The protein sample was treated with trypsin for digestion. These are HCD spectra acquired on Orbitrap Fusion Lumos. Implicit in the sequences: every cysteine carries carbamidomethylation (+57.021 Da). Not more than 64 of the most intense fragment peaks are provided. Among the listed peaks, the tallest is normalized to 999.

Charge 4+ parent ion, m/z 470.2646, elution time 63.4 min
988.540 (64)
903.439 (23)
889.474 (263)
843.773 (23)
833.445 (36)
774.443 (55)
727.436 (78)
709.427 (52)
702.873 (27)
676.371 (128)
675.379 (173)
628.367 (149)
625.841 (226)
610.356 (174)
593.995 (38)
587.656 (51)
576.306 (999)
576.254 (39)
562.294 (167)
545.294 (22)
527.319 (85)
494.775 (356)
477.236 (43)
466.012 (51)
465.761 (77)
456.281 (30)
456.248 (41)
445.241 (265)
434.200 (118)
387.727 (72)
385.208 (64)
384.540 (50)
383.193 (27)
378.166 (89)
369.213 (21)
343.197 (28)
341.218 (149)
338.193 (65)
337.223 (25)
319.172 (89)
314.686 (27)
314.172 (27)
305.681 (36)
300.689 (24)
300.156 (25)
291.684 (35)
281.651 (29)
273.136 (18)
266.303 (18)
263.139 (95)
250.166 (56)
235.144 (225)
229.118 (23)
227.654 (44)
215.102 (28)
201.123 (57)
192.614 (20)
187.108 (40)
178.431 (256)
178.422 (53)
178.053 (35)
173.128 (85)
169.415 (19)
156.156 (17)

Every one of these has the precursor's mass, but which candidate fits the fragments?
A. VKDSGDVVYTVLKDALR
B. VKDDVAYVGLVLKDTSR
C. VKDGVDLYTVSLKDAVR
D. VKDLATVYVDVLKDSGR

D: VKDLATVYVDVLKDSGR. b and y ion matches: 1 for A, 1 for B, 1 for C and 22 for D.

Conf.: high
Explained peaks:
internal TV-CO: 173.128
internal VD-CO: 187.108
internal TV: 201.123
internal VD: 215.102
internal DL: 229.118
internal VY-CO: 235.144
internal VY: 263.139
y5-NH3(2+): 273.136
y5(2+): 281.651
internal DLA: 300.156
b6-H2O(2+): 305.681
internal VDV: 314.172
b6(2+): 314.686
y3: 319.172
y6(2+): 338.193
b3: 343.197
internal YVD: 378.166
y10(3+): 384.540
y7(2+): 387.727
y4: 434.200
y8(2+): 445.241
b4: 456.281
precursor-H2O(4+): 465.761
precursor-NH3(4+): 466.012
internal VYVD: 477.236
y9(2+): 494.775
b5: 527.319
y5: 562.294
y10(2+): 576.306
b6-H2O: 610.356
y11(2+): 625.841
b6: 628.367
y6: 675.379
y12(2+): 676.371
y13-H2O(2+): 702.873
b7-H2O: 709.427
b7: 727.436
y7: 774.443
y8: 889.474
y9: 988.540